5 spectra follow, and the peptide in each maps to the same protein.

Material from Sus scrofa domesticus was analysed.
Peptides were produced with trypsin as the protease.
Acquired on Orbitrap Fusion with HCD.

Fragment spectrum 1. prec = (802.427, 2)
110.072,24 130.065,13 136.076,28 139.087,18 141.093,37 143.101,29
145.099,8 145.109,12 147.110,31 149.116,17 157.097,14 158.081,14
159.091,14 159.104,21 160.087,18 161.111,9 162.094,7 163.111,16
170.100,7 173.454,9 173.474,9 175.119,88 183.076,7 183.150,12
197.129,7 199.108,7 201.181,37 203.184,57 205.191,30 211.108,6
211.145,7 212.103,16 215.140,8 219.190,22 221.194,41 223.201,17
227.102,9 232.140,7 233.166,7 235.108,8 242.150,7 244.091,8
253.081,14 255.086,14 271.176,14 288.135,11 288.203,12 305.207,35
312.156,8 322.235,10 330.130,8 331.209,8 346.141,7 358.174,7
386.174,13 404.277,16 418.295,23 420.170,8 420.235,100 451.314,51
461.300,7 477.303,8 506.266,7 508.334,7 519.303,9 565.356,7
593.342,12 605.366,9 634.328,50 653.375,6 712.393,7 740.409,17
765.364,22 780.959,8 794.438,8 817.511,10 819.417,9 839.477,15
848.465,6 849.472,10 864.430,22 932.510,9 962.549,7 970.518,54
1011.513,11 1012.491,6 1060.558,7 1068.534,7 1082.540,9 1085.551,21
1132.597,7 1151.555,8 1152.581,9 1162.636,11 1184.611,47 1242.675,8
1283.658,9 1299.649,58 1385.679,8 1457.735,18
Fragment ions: 175.12 is y1 +R, 288.20 is y2 +I, 593.34 is y5 +ASF, 740.41 is y6 +F, 839.48 is y7 +V, 970.52 is y8 +M, 1085.55 is y9 +D, 1184.61 is y10 +V, 420.24 is b1 +[+304.2054]-D, 519.30 is b2 +V, 634.33 is b3 +D, 1011.51 is b6 +MVF, 1082.54 is b7 +A, 271.18 is y2-NH3, 346.14 is int. VDM
Candidates, best first:
- [+304.2054]-DVDMVFASFIR (confidence 99%)

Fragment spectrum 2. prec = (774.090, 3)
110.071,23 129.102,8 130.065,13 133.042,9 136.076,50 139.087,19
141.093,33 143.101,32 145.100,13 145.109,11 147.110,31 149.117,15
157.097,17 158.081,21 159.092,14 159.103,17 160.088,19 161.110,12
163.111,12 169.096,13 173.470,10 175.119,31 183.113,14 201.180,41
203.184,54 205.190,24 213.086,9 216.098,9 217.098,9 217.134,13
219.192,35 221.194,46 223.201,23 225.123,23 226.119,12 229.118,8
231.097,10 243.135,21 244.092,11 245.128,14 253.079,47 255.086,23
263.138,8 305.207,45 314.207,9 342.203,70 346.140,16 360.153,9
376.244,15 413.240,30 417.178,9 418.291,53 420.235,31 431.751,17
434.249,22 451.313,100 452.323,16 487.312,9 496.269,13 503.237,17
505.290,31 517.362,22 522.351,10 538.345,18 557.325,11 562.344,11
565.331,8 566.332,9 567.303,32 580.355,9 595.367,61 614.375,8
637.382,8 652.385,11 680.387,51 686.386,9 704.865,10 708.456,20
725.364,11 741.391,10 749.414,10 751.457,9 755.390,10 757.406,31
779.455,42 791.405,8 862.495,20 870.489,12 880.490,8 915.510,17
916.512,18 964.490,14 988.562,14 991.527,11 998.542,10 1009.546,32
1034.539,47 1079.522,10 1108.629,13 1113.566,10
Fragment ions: 451.31 is y1 +K[+304.2054], 538.35 is y2 +S, 595.37 is y3 +G, 708.46 is y4 +L, 420.24 is b1 +[+304.2054]-D, 567.30 is b2 +F, 680.39 is b3 +L, 779.46 is b4 +V, 880.49 is b5 +T, 1009.55 is b6 +E, 1108.63 is b7 +V, 862.50 is b5-H2O, 991.53 is b6-H2O, 652.39 is a3, 751.46 is a4, 314.21 is int. LVT
Candidates, best first:
- [+304.2054]-DFLVTEVENGGFLGSK[+304.2054] (confidence 99%)

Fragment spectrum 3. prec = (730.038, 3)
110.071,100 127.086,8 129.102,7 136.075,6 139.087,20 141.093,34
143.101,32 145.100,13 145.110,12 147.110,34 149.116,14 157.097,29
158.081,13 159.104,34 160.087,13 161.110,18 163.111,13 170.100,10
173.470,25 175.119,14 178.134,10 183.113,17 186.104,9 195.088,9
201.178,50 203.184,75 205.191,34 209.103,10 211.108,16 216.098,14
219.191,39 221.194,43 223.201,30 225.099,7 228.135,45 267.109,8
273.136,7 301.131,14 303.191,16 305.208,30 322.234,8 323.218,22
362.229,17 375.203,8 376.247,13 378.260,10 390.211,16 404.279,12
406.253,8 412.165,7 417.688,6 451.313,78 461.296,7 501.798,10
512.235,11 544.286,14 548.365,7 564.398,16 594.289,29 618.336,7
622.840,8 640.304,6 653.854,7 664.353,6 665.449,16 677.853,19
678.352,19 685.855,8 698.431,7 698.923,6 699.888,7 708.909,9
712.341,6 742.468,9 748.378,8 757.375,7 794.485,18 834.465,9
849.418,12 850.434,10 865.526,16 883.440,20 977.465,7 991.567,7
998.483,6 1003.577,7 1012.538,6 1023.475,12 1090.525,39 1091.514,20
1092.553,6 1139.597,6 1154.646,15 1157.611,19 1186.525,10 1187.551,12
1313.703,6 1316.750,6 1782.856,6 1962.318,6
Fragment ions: 451.31 is y1 +K[+304.2054], 564.40 is y2 +I, 665.45 is y3 +T, 794.49 is y4 +E, 865.53 is y5 +A, 501.80 is y6(2+) +H, 228.14 is b2 +LN, 375.20 is b3 +F, 757.38 is b7, 1023.48 is b9 +HE, 512.24 is b9(2+), 1186.53 is b10 +Y, 211.11 is b2-NH3, 110.07 is imm(H), 136.08 is imm(Y)
Candidates, best first:
- LNFSHGTHEYHAETIK[+304.2054] (confidence 99%)

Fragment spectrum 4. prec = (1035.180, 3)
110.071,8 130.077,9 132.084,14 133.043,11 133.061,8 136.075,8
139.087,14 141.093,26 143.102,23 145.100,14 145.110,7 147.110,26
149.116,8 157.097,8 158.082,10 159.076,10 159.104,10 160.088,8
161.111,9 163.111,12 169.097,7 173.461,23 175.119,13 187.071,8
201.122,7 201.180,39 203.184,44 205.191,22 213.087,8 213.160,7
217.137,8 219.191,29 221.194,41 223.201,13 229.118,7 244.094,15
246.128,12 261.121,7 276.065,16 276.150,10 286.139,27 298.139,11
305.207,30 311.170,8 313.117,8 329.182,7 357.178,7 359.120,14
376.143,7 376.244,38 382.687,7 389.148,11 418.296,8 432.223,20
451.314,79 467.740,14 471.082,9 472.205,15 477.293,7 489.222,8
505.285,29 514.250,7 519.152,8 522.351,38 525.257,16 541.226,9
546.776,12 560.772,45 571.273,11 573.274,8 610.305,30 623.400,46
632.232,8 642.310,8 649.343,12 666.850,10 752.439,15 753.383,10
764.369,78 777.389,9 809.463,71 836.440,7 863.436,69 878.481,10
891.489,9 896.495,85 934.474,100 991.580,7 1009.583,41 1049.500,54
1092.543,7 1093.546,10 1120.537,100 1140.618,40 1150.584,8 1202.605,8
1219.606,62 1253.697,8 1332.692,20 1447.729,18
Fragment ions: 451.31 is y1 +K[+304.2054], 522.35 is y2 +A, 623.40 is y3 +T, 752.44 is y4 +E, 809.46 is y5 +G, 896.50 is y6 +S, 1009.58 is y7 +L, 1140.62 is y8 +M, 1253.70 is y9 +I, 376.24 is b1 +[+304.2054]-A, 505.29 is b2 +E, 649.34 is b4 +GS, 764.37 is b5 +D, 863.44 is b6 +V, 934.47 is b7 +A, 1049.50 is b8 +N[+0.9840], 1120.54 is b9 +A, 1219.61 is b10 +V, 1332.69 is b11 +L, 878.48 is y6-H2O, 477.29 is a2, 1092.54 is a9, 159.08 is int. EG-CO, 187.07 is int. EG, 201.12 is int. LS, 213.16 is int. VL, 229.12 is int. LD, 276.07 is int. DC[+57.0215], 286.14 is int. DVA, 357.18 is int. VAN[+0.9840]A, 359.12 is int. DGAD, 389.15 is int. DC[+57.0215]I, 133.04 is imm(C(cam))
Candidates, best first:
- [+304.2054]-AEGSDVAN[+0.9840]AVLDGADC[+57.0215]IMLSGETAK[+304.2054] (confidence 99%)

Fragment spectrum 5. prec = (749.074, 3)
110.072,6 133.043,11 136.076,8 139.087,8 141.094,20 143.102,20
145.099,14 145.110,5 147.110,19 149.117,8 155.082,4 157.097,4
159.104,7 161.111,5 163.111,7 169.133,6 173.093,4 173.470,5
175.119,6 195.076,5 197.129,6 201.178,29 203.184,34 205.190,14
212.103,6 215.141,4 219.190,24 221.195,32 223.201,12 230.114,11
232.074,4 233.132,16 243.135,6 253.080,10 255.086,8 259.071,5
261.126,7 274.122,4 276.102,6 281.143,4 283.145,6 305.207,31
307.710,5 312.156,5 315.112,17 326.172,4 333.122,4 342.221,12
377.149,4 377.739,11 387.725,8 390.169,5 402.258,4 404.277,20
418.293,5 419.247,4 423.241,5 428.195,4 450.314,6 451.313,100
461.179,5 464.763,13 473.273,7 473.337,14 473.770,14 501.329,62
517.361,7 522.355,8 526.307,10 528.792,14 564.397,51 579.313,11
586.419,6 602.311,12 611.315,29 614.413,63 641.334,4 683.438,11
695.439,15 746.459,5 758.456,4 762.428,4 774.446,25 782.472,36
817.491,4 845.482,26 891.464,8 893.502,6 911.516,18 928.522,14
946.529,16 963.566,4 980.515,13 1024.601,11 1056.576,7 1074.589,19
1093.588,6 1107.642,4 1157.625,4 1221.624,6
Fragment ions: 451.31 is y1 +K[+304.2054], 564.40 is y2 +I, 695.44 is y3 +M, 782.47 is y4 +S, 911.52 is y5 +E, 1024.60 is y6 +L, 402.26 is b1 +[+304.2054]-P, 501.33 is b2 +V, 614.41 is b3 +I, 774.45 is b4 +C[+57.0215], 845.48 is b5 +A, 946.53 is b6 +T, 1074.59 is b7 +Q, 1221.62 is b8 +M[+15.9949], 893.50 is y5-H2O, 641.33 is y8-H2O(2+), 928.52 is b6-H2O, 1056.58 is b7-H2O, 1157.63 is b8-CH4SO, 473.34 is a2, 586.42 is a3, 817.49 is a5, 315.11 is int. C[+57.0215]AT-H2O, 333.12 is int. C[+57.0215]AT, 377.15 is int. TQM[+15.9949], 390.17 is int. M[+15.9949]LE, 461.18 is int. C[+57.0215]ATQ, 133.04 is imm(C(cam))
Candidates, best first:
- [+304.2054]-PVIC[+57.0215]ATQM[+15.9949]LESMIK[+304.2054] (confidence 99%)

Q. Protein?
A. Pyruvate kinase (PKM, A0A0B8S031).

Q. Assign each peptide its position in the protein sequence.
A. LNFSHGTHEYHAETIK (74-89), DFLVTEVENGGFLGSK (191-206), DVDMVFASFIR (236-246), PVICATQMLESMIK (323-336), AEGSDVANAVLDGADCIMLSGETAK (343-367).

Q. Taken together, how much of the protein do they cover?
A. In residues: 82 of 531, or 15%.